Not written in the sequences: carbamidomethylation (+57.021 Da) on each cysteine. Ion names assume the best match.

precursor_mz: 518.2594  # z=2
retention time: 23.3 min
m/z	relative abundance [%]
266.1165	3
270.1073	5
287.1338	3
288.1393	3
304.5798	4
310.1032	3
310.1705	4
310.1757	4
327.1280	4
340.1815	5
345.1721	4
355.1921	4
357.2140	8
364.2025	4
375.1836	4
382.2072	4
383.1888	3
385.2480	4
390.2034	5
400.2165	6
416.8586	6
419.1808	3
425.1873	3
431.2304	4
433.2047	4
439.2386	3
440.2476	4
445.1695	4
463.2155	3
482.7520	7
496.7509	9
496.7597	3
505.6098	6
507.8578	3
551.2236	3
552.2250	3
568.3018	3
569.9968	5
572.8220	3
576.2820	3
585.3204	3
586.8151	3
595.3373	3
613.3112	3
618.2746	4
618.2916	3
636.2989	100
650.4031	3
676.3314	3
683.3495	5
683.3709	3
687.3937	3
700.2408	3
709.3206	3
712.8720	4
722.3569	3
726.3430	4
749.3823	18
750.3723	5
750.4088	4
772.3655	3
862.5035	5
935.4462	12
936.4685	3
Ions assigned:
310.18,y2 +YK
636.30,y5 +PND
749.38,y6 +I
439.24,y7^2+ +K
287.13,b2 +[Carbamyl]-DK
400.22,b3 +I
726.34,b6 +PND
618.29,y5-18
270.11,b2-17
382.21,b3-18
383.19,b3-17
709.32,b6-17
327.13,int(PND)
Top candidate: [Carbamyl]-DKIPNDYK
Posterior probability: 0.80
Lower-ranked matches: none in contention
Measured neutral mass: 1034.504 Da

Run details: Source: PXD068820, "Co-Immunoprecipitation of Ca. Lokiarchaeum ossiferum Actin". Biological source: Candidatus Lokiarchaeum ossiferum. Recorded for this sample: material: formaldehyde-crosslinked cell lysate; treatment: anti-Lokiactin antibody pull-down; extract: immunoprecipitation, on-bead digest. The protease here was trypsin. MS instrument: timsTOF HT.